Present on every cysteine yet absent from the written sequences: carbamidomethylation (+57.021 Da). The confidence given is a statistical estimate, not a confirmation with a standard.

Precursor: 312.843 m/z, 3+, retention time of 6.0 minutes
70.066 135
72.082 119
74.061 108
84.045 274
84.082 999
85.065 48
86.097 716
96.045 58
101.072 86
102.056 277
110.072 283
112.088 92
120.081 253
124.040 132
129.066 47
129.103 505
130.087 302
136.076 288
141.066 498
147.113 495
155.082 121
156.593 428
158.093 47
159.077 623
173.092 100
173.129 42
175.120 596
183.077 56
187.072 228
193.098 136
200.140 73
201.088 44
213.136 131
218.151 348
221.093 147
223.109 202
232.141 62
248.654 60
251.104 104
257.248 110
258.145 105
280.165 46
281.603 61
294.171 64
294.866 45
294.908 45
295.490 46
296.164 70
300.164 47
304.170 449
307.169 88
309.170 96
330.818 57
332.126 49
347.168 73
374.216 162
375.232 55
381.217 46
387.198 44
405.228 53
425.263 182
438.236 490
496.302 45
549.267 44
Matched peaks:
147.113 → y1 +K
74.061 → y1++
129.103 → b2++ +KK
258.145 → b4++ +EE
130.087 → y1-NH3
387.198 → b6-NH3++
307.169 → prec-NH3+++
84.045 → imm. E-H2O
84.082 → imm. K-NH3
101.072 → imm. Q
102.056 → imm. E
120.081 → imm. F
Possible identities:
1. KKEEFQK (0.60)

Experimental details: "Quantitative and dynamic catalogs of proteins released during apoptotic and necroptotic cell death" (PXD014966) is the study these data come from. The analysed material came from Homo sapiens. Conditions of this sample: time: 1 h; method: label-free. Digestion of the proteins employed trypsin. How were the ions fragmented? By HCD.